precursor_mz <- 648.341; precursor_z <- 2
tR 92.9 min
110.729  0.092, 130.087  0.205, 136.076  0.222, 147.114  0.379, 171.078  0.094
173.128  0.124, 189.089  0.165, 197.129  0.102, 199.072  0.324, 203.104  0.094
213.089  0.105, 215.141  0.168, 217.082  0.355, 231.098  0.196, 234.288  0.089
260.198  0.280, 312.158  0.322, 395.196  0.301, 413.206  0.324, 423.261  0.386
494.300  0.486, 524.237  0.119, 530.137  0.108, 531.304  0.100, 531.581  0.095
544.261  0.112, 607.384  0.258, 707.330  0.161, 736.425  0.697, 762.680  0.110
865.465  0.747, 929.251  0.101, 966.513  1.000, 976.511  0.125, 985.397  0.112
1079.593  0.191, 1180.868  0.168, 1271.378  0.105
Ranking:
#1 ESLTEELAYLK (confident, 99%)
Matched intensity: 78%
Termini: one end was not made by the enzyme
Order taken from the database: E1-S2
Assigned peaks:
130.087: y1-NH3+
136.076: immonium Y
147.114: y1+
189.089: a2+
197.129: int. LT-H2O
199.072: b2-H2O+
203.104: int. TE-CO
213.089: int. TE-H2O
215.141: int. LT
217.082: b2+
231.098: int. TE
260.198: y2+
312.158: b3-H2O+
413.206: b4-H2O+
423.261: y3+
494.300: y4+
531.304: y9-H2O++
607.384: y5+
736.425: y6+
865.465: y7+
966.513: y8+
1079.593: y9+

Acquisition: The sample material stems from Homo sapiens. Sample conditions: material: skin. Peptides were generated by digestion with trypsin. Mass spectrometer Orbitrap Exploris 480, fragmentation HCD.